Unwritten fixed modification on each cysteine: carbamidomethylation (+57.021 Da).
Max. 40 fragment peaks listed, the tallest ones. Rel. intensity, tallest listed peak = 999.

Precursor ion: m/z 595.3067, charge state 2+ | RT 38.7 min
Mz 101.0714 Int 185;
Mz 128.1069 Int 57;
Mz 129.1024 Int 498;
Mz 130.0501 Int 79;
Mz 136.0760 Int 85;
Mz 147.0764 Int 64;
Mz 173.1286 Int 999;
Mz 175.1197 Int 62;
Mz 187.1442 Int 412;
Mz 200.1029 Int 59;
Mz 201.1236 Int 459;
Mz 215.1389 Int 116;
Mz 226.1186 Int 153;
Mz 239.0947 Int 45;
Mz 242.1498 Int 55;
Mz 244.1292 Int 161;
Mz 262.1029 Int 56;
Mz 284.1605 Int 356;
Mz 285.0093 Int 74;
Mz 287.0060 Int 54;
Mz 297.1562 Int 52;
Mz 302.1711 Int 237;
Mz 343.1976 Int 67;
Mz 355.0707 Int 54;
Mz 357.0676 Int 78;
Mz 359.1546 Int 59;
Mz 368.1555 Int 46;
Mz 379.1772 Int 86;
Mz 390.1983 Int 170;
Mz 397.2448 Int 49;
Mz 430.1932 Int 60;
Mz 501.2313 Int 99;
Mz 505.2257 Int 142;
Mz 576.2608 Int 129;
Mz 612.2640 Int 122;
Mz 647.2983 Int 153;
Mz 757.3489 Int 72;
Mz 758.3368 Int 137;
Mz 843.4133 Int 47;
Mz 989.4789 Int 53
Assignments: {"immonium Q": 101.0714, "y1-NH3": 130.0501, "y1": 147.0764, "a2": 173.1286, "internal TI-CO": 187.1442, "internal QA": 200.1029, "b2": 201.1236, "internal TI": 215.1389, "internal IQ": 242.1498, "internal DK": 244.1292, "y2": 262.1029, "b3-H2O": 284.1605, "b3": 302.1711, "internal TIQ": 343.1976, "internal DKD": 359.1546, "y7-H2O++": 379.1772, "y3": 390.1983, "b4-H2O": 397.2448, "internal ADKD": 430.1932, "y4": 505.2257, "y5": 576.2608, "y6": 647.2983, "y7-H2O": 757.3489, "y7-NH3": 758.3368}
Top hit: TVTIQAADKDQ, probability 0.99
Elemental formula: C49H84N14O20
Error: +0.2 ppm
Bonds covered: 8 of 10
Cleavage: one end was not made by the enzyme

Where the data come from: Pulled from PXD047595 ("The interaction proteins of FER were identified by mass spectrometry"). Organism of origin: Arabidopsis thaliana. Proteins were subjected to digestion with trypsin. Instrument and fragmentation method: Q Exactive Plus, HCD.